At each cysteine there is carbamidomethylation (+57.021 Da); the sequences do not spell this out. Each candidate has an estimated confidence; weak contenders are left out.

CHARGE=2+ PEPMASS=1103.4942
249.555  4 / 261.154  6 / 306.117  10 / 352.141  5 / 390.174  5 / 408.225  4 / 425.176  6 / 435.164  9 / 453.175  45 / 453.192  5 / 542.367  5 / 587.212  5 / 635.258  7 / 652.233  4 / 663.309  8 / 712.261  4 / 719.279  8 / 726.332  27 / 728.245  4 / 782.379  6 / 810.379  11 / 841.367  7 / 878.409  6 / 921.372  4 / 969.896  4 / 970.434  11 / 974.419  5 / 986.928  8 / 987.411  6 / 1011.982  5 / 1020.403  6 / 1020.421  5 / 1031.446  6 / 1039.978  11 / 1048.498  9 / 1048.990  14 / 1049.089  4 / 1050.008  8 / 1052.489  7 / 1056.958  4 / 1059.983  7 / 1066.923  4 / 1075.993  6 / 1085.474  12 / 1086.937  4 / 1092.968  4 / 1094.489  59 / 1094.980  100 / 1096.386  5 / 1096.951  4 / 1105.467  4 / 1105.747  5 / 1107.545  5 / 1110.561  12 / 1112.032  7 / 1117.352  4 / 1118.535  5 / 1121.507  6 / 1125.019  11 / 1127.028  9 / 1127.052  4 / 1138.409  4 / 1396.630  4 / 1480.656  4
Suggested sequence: EHGEPLFSSHMLDFSEESK (confidence 0.90)
Modified residues: none
Precursor error: +2.4 ppm
Bonds covered: 8 of 18
Protein: fructose-bisphosphate aldolase (JYZ213_LOCUS1764, A0A813NLH1)
Location: 131-149
Order not shown by the fragments: E1-H2, G3-E4, P5-L6, S8-H10, M11-L12, F14-E17, S18-K19
Peak identities: 306.117 is b3-H2O, 425.176 is a4, 435.164 is b4-H2O, 453.175 is b4, 663.309 is b6, 726.332 is y6, 810.379 is b7, 841.367 is y7, 970.434 is y17++, 986.928 is b17++, 1085.474 is y9, 1094.489 is parent-H2O++, 1094.980 is parent-NH3++, 1121.507 is b10, 1396.630 is y12, 1480.656 is b13

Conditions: Source species: Adineta vaga. Conditions of this sample: material: whole animal soluble protein extract. Proteins were cut into peptides with trypsin. Measurements were performed with timsTOF Pro as the instrument.